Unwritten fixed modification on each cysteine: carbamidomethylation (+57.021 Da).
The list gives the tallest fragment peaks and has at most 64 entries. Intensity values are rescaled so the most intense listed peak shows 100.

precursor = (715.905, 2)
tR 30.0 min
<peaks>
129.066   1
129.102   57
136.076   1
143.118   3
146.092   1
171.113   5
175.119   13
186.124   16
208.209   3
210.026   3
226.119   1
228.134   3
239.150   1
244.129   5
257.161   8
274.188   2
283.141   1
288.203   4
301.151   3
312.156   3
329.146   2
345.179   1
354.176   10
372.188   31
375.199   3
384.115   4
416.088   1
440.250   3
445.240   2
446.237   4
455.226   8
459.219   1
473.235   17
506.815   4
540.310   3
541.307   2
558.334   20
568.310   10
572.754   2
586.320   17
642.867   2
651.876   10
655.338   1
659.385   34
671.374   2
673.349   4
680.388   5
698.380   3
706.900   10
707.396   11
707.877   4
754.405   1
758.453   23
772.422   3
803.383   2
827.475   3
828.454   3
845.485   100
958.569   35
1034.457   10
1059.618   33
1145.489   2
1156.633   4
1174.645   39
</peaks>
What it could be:
1) AGKDTISVTGNVLR (99%)
Bonds covered: 11 of 13
Stretches of unproven order: G10-V12
Fragment assignments: 845.485: y8; 1174.645: y11; 958.569: y9; 659.385: y6; 1059.618: y10; 372.188: b4; 758.453: y7; 558.334: y5; 473.235: b5; 586.320: b6; 186.124: int. GK; 175.119: y1; 707.396: parent-NH3++; 568.310: b6-H2O; 706.900: parent-H2O++; 651.876: y12++; 354.176: b4-H2O; 455.226: b5-H2O; 257.161: b3; 680.388: y13++; 244.129: int. KD; 673.349: b7; 1156.633: y11-H2O; 288.203: y2; 772.422: b8; 301.151: int. GKD; 827.475: y8-H2O; 828.454: y8-NH3; 445.240: a5; 541.307: y5-NH3; 671.374: y13-H2O++; 642.867: y12-H2O++; 129.066: b2; 655.338: b7-H2O; 239.150: b3-H2O; 754.405: b8-H2O; 345.179: int. KDT

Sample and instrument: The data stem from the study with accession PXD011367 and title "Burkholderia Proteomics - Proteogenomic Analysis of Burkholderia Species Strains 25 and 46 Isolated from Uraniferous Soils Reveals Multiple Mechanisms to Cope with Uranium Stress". The biological source of the sample is Burkholderia sp. H5.7(2011). Conditions of this sample: strain: SRS-46; genome: SAMN08567954; material: cells; treatment: untreated (no uranium); dose: 0 µM uranium; time: 1 day; medium: 4 M medium with 0.04% yeast extract. Proteins were subjected to digestion with trypsin. The instrument used was Q Exactive.